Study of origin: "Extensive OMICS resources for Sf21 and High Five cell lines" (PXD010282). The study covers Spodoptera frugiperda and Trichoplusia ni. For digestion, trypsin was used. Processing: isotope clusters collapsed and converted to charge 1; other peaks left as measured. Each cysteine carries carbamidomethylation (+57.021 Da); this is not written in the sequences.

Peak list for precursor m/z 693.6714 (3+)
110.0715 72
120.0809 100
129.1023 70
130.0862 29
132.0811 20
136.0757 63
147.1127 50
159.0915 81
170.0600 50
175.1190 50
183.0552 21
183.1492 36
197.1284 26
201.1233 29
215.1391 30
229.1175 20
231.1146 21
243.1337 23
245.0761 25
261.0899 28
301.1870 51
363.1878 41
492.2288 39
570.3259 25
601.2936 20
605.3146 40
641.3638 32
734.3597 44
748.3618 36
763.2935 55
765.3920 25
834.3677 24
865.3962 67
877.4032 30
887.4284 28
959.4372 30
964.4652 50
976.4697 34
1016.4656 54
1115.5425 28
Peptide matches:
  KVGDAVAMDEVVMEIETDK (0.99)
Elemental formula: C87H147N21O33S2
Monoisotopic mass: 2077.9912 Da
Mass error: +0.6 ppm
Bond coverage: 11 of 18
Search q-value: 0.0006
Measured neutral mass: 2077.992 Da
Order not shown by the fragments: K1-V6, M8-D9, T17-D18
Interpreted peaks: 129.1023 = y1-H2O; 130.0862 = y1-NH3; 147.1127 = y1; 363.1878 = y3; 492.2288 = y4; 570.3259 = b6; 605.3146 = y5; 641.3638 = b7; 734.3597 = y6; 865.3962 = y7; 887.4284 = b9; 964.4652 = y8; 1016.4656 = b10; 1115.5425 = b11